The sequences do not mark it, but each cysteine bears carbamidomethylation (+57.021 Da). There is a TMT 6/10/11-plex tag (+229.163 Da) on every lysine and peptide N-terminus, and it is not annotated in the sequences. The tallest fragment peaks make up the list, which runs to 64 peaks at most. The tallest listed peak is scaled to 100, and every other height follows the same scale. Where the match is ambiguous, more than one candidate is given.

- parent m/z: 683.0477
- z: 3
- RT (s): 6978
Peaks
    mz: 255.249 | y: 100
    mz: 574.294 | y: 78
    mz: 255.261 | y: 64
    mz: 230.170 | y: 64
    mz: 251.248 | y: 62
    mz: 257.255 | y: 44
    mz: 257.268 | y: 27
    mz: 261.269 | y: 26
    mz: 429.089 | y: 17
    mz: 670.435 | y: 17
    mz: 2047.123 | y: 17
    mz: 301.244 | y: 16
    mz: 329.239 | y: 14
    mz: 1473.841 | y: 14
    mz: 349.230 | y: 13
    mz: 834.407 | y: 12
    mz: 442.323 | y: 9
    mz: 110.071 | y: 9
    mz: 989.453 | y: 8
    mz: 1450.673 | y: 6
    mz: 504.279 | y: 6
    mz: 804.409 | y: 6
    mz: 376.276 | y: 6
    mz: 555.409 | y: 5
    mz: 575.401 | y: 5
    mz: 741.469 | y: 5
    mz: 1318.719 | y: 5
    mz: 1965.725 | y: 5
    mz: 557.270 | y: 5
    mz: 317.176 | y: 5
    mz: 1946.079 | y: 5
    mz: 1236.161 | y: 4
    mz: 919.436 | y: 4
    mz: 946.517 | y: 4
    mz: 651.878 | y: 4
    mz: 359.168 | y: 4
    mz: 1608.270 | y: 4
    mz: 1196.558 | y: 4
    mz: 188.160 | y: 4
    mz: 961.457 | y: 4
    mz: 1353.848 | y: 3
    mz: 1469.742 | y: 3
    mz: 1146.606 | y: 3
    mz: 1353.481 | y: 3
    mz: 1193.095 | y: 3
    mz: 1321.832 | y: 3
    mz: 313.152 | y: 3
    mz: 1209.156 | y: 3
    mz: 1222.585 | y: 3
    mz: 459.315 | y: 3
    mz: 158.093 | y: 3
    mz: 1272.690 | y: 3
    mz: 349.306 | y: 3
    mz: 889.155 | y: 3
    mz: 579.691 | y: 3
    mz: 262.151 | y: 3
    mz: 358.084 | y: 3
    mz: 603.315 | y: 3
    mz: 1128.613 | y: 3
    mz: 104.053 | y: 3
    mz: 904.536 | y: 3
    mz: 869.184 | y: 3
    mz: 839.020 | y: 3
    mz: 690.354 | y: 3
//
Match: VLLDAMEKDPTNSR
How sure: 0.99
Modified residues: only the fixed ones
Calculated monoisotopic mass: 2046.1185 Da
Precursor mass error: +1.3 ppm
Share of listed intensity explained: 33%
Observed mass: 2046.121 Da
Order not shown by the fragments: M6-D9, P10-N12, S13-R14
Identified fragments: 104.05 imm M | 158.09 y1-NH3 | 230.17 whole tag | 262.15 y2 | 301.24 a1 | 313.15 internal-PTN | 329.24 b1 | 359.17 y3-NH3 | 442.32 b2 | 555.41 b3 | 557.27 y5-NH3 | 574.29 y5 | 670.44 b4 | 741.47 b5 | 1473.84 b9 | 2047.12 p

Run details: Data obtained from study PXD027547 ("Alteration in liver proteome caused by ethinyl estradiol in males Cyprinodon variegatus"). organism=Cyprinodon variegatus. Liver proteins extracted in urea/thiourea/CHAPS by sonication, acetone precipitated, trypsin digested, TMT10-plex labelled, pooled, high-pH reversed-phase fractionated into 8 fractions; nanoLC (EASY-nLC) ESI-MS/MS on LTQ Orbitrap Elite. Sample details: run type: fraction series; material: liver; sex: male; TMT mix: 5 ethinyl estradiol 100 ng/L pools and 5 solvent control (DMSO) pools; time: 7 days exposure. The proteins had been digested by trypsin. Mass spectrometer used: LTQ Orbitrap Elite.